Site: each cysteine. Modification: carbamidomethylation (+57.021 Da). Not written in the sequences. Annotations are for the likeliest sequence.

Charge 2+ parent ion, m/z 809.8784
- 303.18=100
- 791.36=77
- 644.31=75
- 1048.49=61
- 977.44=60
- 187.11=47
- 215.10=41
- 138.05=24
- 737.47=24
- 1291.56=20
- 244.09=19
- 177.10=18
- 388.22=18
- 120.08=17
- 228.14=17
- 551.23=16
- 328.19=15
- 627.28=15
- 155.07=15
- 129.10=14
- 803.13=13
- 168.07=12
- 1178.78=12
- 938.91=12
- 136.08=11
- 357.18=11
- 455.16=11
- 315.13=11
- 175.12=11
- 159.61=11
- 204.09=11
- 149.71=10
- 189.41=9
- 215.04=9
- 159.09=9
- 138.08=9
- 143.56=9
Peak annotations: imm(F) (120.08) | imm(W) (159.09) | y1 (175.12) | a2 (187.11) | b2 (215.10) | internal IN (228.14) | internal NE (244.09) | y2 (303.18) | internal NEA (315.13) | b3 (328.19) | internal INE (357.18) | y5-NH3 (627.28) | y5 (644.31) | y6 (791.36) | y7 (977.44) | y8 (1048.49) | y10 (1291.56)
Peptide candidates: {"DVINEAWFPEDQR": "almost certain"}
PTMs: none
Formula: C72H103N19O24
Mass error: -0.1 ppm
Intensity explained: 69%
Cleavages seen: 8 of 12
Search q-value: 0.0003
From protein: Proprotein convertase subtilisin/kexin type 9 (PCSK9, Q8NBP7)
Location: 422-434
Species: Homo sapiens
Precursor neutral mass: 1617.742 Da
Order taken from the database: D1-V2, N4-E5, P9-D11

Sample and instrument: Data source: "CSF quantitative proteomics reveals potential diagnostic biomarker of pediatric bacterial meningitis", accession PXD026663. Sample from Homo sapiens. Conditions of this sample: material: cerebrospinal fluid. Protease for the digest: trypsin. The experiment used Q Exactive as its mass spectrometer. Fragment peaks have been charge-reduced to 1+ wherever their charge could be determined.